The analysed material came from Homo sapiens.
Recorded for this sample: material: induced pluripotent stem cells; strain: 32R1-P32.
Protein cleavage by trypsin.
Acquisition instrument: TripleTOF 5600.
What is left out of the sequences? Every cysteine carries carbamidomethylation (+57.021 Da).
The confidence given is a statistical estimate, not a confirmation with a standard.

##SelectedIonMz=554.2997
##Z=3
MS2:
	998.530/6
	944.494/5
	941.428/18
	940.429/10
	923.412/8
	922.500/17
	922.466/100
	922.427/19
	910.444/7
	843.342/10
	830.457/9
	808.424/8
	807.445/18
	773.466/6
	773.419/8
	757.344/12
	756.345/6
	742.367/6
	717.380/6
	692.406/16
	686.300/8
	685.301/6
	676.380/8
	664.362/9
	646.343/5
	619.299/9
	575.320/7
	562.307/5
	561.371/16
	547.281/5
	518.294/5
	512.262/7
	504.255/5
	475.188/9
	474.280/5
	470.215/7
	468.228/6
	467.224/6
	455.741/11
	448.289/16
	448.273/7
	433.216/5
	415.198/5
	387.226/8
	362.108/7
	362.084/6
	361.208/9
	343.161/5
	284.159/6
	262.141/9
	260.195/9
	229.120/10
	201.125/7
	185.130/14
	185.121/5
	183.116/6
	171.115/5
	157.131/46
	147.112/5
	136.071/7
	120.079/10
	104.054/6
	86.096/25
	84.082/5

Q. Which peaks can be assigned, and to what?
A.
y1 147.112
y2 262.141
y3 361.208
y6 676.380
y7++ 387.226
y8 830.457
y9 944.494
b2 171.115
b6 575.320
b8 717.380
y10-NH3 998.530
imm. K-NH3 84.082
imm. L/I 86.096
imm. F 120.079

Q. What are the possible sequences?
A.
#1 VAFGSLAANGPTTLVDK | 99%

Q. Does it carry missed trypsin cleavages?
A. None were missed.

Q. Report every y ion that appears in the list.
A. y1, y2, y3, y6, y7, y8 and y9.